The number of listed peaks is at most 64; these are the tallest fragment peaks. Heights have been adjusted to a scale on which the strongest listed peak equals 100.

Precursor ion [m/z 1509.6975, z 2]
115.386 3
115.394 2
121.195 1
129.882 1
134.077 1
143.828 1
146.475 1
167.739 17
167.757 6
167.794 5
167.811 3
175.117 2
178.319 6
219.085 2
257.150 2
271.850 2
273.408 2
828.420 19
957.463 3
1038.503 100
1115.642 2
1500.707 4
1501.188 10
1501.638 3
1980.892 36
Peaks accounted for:
175.12	y1
1038.50	y9
828.42	b8
957.46	b9
1980.89	b18
1501.19	precursor-NH3++
First choice: SSALRPTDEGQFSNEVFDPSMSQAVYR
Estimated probability: 60%
Neutral mass: 3017.380 Da

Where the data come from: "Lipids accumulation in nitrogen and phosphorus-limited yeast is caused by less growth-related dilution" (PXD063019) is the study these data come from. The study's record names Yarrowia lipolytica and Rhodotorula toruloides. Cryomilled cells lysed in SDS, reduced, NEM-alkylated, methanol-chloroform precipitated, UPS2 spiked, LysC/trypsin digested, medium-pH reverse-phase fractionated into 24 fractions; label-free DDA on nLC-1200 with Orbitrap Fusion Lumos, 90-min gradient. The proteins had been digested by trypsin. MS/MS fragmentation: HCD.